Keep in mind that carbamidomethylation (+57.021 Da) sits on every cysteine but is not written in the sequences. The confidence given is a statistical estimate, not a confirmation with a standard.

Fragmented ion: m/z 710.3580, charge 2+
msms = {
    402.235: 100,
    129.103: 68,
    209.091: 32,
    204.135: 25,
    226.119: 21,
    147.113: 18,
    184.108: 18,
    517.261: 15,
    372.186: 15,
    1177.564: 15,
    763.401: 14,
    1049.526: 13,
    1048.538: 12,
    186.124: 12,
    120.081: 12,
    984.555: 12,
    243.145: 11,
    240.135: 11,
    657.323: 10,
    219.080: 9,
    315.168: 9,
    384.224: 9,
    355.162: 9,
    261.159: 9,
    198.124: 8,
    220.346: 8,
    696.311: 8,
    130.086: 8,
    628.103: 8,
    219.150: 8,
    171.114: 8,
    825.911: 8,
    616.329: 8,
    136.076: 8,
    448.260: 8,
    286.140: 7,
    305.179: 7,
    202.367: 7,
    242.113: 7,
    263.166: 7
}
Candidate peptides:
* NKEGEVFVDPTGK: 99%
PTMs: none
Intensity explained: 68%
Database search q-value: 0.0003
Residues the ladder does not order: N1-K2, G4-V6
What each peak is:
Imm-F 120.081
y1-H2O+ 129.103
y1-NH3+ 130.086
y1+ 147.113
y2-H2O+ 186.124
y2+ 204.135
b2-NH3+ 226.119
b2+ 243.145
int GEV 286.140
y3+ 305.179
int KEG 315.168
b3-NH3+ 355.162
b3+ 372.186
y4-H2O+ 384.224
y4+ 402.235
y5+ 517.261
y6+ 616.329
b6+ 657.323
y7+ 763.401
y10+ 1048.538
y11+ 1177.564

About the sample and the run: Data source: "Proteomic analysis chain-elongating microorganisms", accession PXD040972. Experimental condition: organism: Clostridium kluyveri-dominated enrichment culture; material: cell pellet; medium: mineral medium. The protease here was trypsin. Mass spectrometer: Q Exactive. Fragmentation method: HCD.